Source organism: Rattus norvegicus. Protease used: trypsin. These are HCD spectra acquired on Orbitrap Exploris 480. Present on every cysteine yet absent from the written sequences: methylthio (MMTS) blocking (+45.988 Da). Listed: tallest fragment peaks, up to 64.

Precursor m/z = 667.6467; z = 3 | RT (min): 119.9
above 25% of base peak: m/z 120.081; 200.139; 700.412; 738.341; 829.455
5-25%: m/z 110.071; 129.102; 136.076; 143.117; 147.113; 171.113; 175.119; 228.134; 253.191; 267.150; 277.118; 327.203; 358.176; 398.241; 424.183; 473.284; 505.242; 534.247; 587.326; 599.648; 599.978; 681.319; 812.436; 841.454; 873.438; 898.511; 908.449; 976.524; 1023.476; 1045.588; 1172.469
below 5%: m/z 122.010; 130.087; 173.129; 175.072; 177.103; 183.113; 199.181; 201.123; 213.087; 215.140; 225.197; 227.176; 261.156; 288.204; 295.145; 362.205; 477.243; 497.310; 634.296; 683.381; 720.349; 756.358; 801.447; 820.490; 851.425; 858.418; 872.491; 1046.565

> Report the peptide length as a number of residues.
20 residues long.

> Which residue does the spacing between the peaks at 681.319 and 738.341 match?
Observed 57.022, residue mass 57.021, matched to glycine (G).

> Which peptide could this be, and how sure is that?
NIVAVGAGFCDGLGFGDNTK
Certainty: 0.99

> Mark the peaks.
| m/z | ion |
|---|---|
| 120.081 | immonium F |
| 129.102 | y_1-H2O |
| 130.087 | y_1-NH3 |
| 143.117 | internal-VA-CO |
| 147.113 | y_1 |
| 171.113 | internal-VA |
| 200.139 | a_2 |
| 228.134 | b_2 |
| 327.203 | b_3 |
| 362.205 | y_3 |
| 398.241 | b_4 |
| 497.310 | b_5 |
| 534.247 | y_5 |
| 681.319 | y_6 |
| 738.341 | y_7 |
| 812.436 | b_9-NH3 |
| 829.455 | b_9 |
| 851.425 | y_8 |
| 908.449 | y_9 |
| 1023.476 | y_10 |
| 1172.469 | y_11 |

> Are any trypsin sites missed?
It has none.

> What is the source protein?
Glycerol-3-phosphate dehydrogenase [NAD(+)], cytoplasmic (Gpd1, O35077), residues 205 to 224.

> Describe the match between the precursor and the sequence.
We calculate m/z 667.6450, so the error is +2.5 ppm.

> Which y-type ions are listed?
y1, y3, y5, y6, y7, y8, y9, y10 and y11.